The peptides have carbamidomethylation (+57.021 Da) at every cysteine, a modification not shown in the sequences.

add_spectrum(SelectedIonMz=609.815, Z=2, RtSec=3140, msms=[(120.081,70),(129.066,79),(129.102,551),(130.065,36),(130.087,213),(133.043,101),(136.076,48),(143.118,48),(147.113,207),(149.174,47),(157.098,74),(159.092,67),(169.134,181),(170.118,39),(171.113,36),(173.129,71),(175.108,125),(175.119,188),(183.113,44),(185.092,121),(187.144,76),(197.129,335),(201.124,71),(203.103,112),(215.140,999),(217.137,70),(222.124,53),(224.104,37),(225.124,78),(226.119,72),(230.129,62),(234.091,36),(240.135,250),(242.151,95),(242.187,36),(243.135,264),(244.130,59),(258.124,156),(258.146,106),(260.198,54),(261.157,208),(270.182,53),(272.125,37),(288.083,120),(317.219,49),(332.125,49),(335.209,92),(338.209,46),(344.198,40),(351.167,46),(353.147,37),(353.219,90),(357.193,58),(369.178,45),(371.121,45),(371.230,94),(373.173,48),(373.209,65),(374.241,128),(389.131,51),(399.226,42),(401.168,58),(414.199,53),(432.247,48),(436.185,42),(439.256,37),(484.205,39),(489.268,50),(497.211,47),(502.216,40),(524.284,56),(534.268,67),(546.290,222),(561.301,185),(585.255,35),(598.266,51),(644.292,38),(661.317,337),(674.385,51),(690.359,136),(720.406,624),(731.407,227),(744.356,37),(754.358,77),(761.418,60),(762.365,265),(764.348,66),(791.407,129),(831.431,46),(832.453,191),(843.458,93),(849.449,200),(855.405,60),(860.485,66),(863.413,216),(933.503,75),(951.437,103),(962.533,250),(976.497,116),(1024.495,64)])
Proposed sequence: EILTTN[Deamidated]GDLNK (99%)
Molecular formula: C51H87N13O21; Share of listed intensity explained: 38%; Protein: DUF4367 domain-containing protein (HMPREF0397_0605, D5RBM0); Location: 41-51
Peak assignments:
ion	m/z
y_1+	147.113
y_2+	261.157
y_3+	374.241
y_4+	489.268
y_5+	546.290
y_6+	661.317
y_7+	762.365
y_8+	863.413
y_9+	976.497
b_2+	243.135
y_1-H2O+	129.102
y_1-NH3+	130.087
y_2-NH3+	244.130
y_6-NH3+	644.292
y_7-H2O+	744.356
y_7-NH3++	373.173
b_2-H2O+	225.124
b_3-H2O+	338.209
b_4-H2O+	439.256
a_2+	215.140
internal N[Deamidated]GD	288.083
internal TN[Deamidated]GD	389.131
internal N[Deamidated]GDL	401.168

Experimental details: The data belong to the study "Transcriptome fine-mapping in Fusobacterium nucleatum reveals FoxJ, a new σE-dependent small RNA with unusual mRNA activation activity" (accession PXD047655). The sample is from Fusobacterium nucleatum subsp. nucleatum ATCC 23726. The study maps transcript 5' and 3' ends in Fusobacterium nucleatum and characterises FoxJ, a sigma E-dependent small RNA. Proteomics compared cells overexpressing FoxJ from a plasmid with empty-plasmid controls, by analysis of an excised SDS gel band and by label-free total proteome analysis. Recorded for this sample: strain: ATCC 23726; material: cells; genome: NZ_CP028109.1. The digestion used trypsin. The measurements used Orbitrap Fusion as the mass spectrometer and HCD for fragmentation.